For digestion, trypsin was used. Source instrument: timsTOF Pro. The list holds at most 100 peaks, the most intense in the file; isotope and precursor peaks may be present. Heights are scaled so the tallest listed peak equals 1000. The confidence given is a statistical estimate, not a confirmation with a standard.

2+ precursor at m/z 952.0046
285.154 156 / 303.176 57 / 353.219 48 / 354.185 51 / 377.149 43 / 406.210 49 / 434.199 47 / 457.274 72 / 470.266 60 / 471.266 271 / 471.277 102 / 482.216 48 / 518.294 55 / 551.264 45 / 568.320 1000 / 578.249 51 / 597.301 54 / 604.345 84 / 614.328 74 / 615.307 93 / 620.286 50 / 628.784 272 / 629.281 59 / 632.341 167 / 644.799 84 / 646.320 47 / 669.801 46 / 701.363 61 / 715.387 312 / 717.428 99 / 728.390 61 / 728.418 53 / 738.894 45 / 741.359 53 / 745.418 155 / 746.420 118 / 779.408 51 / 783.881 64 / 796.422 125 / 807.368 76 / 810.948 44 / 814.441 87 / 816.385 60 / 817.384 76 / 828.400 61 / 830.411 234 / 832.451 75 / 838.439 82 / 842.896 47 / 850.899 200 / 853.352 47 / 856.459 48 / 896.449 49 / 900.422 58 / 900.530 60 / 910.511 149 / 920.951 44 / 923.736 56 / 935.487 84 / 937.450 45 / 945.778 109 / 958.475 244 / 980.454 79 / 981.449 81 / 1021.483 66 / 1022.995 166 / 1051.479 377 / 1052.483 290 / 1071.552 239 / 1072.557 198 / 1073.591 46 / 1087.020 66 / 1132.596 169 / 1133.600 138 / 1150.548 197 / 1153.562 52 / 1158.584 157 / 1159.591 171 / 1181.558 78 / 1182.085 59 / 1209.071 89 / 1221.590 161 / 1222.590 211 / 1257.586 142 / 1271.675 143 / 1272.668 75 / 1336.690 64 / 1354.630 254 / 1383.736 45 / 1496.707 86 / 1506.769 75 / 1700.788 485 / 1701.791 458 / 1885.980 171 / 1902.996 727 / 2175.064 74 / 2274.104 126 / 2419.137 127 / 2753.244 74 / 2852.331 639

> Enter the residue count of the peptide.
A total of 17 residues.

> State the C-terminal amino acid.
Arginine, symbol R.

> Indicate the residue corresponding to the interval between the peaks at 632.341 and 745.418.
Here the gap is 113.077, a match for leucine or isoleucine (L/I) with its residue mass of 113.084.

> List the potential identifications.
{"NLGLSFLSLQDFPPAQR": 0.99}

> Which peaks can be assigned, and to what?
303.18: y2 | 471.27: y4 | 568.32: y5 | 715.39: y6 | 830.41: y7 | 958.48: y8 | 1071.55: y9 | 1158.58: y10 | 1271.68: y11 | 838.44: y15(2+) | 285.15: b3 | 632.34: b6 | 745.42: b7 | 832.45: b8 | 1073.59: b10 | 701.36: y12-17(2+) | 614.33: b6-18 | 615.31: b6-17 | 728.39: b7-17 | 814.44: b8-18 | 604.35: a6 | 717.43: a7 | 1903.00: precursor | 746.42: b7 13C | 1072.56: y9 13C | 1159.59: y10 13C | 1272.67: y11 13C

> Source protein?
Uncharacterized protein (GSONMT00070448001, A0A060WAQ6, Oncorhynchus mykiss), residues 150 to 166; number of other genes with the same peptide: 4.

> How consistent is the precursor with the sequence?
By calculation the m/z is 952.0072, which means an error of -2.8 ppm.